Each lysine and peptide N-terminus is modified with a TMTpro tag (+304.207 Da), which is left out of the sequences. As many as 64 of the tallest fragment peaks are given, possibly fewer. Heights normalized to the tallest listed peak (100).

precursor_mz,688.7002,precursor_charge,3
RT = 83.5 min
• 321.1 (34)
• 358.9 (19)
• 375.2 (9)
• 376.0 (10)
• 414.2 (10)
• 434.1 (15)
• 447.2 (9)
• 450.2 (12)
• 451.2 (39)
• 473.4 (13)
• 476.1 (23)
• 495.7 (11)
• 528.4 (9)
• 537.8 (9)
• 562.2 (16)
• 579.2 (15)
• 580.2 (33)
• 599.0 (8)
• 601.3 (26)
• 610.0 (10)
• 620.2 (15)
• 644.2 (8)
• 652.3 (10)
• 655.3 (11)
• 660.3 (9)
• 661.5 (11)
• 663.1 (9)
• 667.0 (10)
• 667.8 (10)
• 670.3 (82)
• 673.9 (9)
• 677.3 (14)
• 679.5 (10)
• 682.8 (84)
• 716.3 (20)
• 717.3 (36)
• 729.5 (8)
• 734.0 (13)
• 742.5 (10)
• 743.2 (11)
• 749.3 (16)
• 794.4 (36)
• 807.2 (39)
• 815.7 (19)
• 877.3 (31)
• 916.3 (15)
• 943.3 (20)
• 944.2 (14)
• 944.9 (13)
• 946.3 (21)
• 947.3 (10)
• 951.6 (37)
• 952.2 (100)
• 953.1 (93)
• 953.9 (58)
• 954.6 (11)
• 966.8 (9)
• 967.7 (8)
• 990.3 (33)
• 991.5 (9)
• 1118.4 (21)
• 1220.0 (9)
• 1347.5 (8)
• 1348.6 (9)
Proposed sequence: EGEEQLQTQ[+0.9840]HQK - 0.65; alternatively EGEEQLQTQHQ[+0.9840]K - 0.30
The fragments leave the site open.
Peak annotations (first sequence):
451.2  y1
579.2  y2
716.3  y3
946.3  y5
537.8  y6++
815.7  y11++
434.1  b1
620.2  b3
749.3  b4
877.3  b5
990.3  b6
495.7  b6++
1118.4  b7
610.0  b8++
1348.6  b9
743.2  b10++
807.2  b11++
562.2  y2-NH3
601.3  b8-H2O++
358.9  y6+++ or y3++
682.8  precursor-H2O+++
947.3  y5 M+1
991.5  b6 M+1

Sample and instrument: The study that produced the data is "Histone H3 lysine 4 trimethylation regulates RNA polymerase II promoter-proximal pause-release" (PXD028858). Derived from Mus musculus. Recorded for this sample: strain: E14 embryonic stem cells, DPY30-mAID; material: cells; extract: immunoprecipitate; mixed conditions: vehicle (DMSO) 0 h and auxin 8 h; anti-RNA polymerase II and IgG control pull-downs. Digest: trypsin. The spectra come from Orbitrap Fusion Lumos, and fragmentation was by CID. Fragments were measured at unit resolution, so match them within 0.5 m/z.